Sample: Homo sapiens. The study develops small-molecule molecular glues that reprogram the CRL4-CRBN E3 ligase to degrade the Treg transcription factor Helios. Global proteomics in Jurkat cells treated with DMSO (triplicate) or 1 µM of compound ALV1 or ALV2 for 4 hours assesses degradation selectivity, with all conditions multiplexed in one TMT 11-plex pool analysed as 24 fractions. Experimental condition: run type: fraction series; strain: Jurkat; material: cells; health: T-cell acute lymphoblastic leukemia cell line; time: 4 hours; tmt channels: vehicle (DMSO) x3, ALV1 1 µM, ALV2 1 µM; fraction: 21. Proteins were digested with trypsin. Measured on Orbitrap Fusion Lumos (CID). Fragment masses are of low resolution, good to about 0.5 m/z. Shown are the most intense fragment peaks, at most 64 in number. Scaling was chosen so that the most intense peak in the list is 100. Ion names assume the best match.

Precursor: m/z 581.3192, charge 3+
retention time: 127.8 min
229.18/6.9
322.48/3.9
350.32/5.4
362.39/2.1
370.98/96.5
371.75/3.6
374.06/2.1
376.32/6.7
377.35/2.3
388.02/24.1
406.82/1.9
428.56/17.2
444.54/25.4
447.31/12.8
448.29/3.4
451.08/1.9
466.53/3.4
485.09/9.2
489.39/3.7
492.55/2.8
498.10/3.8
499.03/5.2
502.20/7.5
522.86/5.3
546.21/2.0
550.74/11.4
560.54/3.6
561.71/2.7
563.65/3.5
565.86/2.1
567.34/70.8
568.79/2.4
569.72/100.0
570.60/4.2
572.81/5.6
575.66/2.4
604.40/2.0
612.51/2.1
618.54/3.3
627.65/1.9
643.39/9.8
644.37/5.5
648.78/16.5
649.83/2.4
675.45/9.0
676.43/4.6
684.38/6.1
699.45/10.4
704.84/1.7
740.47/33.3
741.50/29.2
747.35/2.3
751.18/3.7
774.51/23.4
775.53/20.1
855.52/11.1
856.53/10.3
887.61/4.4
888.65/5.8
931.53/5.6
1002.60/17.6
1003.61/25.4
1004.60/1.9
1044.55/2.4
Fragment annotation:
* 370.98 = y7²⁺
* 388.02 = b5²⁺
* 428.56 = y8²⁺
* 444.54 = b6²⁺
* 447.31 = y4
* 448.29 = y4 isotope
* 485.09 = y9²⁺
* 550.74 = b8²⁺
* 618.54 = b3
* 643.39 = y6
* 648.78 = b10²⁺
* 675.45 = b4
* 676.43 = b4 isotope
* 740.47 = y7
* 774.51 = b5
* 855.52 = y8
* 887.61 = b6
* 1002.60 = b7
Top candidate: [+229.1629]-TTWGVLDPPVGNTR
Reliability: very strong, 99%
Not ruled out: -
Modifications: a TMT 6/10/11-plex tag on the N-terminus
Elemental formula: C75[13C]4H125N20[15N]O23
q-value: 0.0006
Stretches of unproven order: T1-W3, P9-V10, G11-R14